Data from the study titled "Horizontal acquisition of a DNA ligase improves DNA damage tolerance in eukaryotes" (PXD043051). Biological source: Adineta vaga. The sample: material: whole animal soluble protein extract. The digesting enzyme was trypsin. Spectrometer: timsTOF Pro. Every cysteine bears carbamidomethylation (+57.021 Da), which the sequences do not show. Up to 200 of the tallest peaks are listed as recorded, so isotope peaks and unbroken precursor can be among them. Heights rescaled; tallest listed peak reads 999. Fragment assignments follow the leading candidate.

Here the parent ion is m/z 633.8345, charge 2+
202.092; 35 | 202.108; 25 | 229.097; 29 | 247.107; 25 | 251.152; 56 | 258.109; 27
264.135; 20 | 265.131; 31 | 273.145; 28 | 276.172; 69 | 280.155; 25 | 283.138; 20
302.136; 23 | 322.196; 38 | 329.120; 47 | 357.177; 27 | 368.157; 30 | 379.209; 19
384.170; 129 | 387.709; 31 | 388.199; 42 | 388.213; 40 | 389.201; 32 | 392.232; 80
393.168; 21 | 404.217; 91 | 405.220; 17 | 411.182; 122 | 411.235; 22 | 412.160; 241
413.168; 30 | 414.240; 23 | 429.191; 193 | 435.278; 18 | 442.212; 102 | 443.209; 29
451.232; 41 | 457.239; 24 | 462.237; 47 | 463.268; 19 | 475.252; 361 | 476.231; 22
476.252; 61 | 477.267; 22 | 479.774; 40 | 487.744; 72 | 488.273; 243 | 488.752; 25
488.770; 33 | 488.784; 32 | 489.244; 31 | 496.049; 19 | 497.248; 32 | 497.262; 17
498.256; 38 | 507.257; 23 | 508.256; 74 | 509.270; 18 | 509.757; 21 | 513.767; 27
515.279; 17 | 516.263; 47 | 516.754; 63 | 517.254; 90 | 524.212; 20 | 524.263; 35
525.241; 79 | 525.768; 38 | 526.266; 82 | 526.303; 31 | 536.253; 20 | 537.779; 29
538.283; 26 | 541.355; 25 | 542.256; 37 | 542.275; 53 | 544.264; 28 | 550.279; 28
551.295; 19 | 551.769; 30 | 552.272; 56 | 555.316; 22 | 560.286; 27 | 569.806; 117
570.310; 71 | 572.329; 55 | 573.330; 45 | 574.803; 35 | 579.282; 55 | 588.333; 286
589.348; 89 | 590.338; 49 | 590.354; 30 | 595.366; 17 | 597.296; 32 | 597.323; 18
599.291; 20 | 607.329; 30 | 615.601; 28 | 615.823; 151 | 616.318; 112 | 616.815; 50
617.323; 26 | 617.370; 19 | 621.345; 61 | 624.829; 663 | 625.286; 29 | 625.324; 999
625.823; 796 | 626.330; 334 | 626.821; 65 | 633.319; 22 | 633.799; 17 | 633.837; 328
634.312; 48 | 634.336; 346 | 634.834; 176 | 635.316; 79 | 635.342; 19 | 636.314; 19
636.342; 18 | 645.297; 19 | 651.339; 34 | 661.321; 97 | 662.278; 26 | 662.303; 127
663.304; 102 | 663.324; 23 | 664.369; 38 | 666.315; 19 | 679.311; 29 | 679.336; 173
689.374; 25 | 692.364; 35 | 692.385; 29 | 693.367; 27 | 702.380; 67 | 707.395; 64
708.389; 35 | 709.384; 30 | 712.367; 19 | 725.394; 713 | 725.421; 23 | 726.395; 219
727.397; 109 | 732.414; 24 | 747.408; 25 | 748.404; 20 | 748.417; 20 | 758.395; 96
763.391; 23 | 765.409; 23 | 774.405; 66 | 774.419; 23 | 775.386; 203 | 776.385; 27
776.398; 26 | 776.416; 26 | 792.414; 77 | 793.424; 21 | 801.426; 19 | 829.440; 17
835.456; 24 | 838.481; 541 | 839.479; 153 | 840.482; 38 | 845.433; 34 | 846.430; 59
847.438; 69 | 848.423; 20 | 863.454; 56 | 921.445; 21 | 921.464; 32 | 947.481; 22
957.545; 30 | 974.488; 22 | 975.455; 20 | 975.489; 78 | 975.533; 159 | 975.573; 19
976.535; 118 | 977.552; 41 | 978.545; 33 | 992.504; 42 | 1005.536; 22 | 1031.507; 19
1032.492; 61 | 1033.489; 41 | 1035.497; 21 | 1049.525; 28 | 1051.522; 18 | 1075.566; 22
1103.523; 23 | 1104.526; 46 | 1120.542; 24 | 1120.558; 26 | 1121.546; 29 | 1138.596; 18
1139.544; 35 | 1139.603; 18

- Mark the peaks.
  y(4): 404.217
y(5): 475.252
y(6): 588.333
y(7): 725.394
y(8): 838.481
y(9): 975.533
y(9)++: 488.273
y(10): 1138.596
y(10)++: 569.806
b(3): 429.191
b(4): 542.275
b(5): 679.336
b(6): 792.414
b(7): 863.454
b(8): 992.504
b(9): 1049.525
b(10): 1120.558
y(5)-H2O: 457.239
y(7)-H2O: 707.395
y(8)-NH3++: 411.235
y(9)-H2O: 957.545
b(3)-H2O: 411.182
b(3)-NH3: 412.160
b(4)-H2O: 524.263
b(4)-NH3: 525.241
b(5)-H2O: 661.321
b(5)-NH3: 662.303
b(6)-H2O: 774.405
b(6)-NH3: 775.386
b(6)-H2O++: 387.709
b(6)-NH3++: 388.199
b(7)-H2O: 845.433
b(7)-NH3: 846.430
b(8)-H2O: 974.488
b(8)-NH3: 975.489
b(8)-H2O++: 487.744
b(9)-H2O: 1031.507
b(9)-NH3: 1032.492
b(9)-H2O++: 516.263
b(9)-NH3++: 516.754
b(10)-NH3: 1103.523
b(10)-H2O++: 551.769
b(10)-NH3++: 552.272
a(2): 264.135
a(5): 651.339
a(7): 835.456
prec-H2O++: 624.829
prec-NH3++: 625.324
prec++: 633.837
int. HL: 251.152
int. AEG: 258.109
int. HLH: 388.213
int. HLAE: 451.232
y(4) M+1: 405.220
y(5) M+1: 476.252
y(9)++ M+1: 488.770
y(10)++ M+1: 570.310
prec-NH3++ M+1: 625.823
prec-NH3++ M+2: 626.330
prec++ M+1: 634.336
prec++ M+2: 634.834
b(5)-NH3 M+1: 663.304
y(7) M+1: 726.395
y(7) M+2: 727.397
b(6)-NH3 M+1: 776.385
y(8) M+1: 839.479
y(8) M+2: 840.482
y(9) M+1: 976.535
b(9)-NH3 M+1: 1033.489
y(10) M+1: 1139.603

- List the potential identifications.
  QYHLHLAEGAK (confident, 99%)

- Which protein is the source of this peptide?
  Uncharacterized protein (XAT740_LOCUS26630, A0A815AK90, Adineta ricciae), residues 475 to 485 (shared; other genes: 1).

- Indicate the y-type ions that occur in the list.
  y4, y5, y6, y7, y8, y9 and y10.

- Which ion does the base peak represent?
  Ion: prec-NH3++. m/z: 625.324. Corresponds to the whole peptide after loss of ammonia.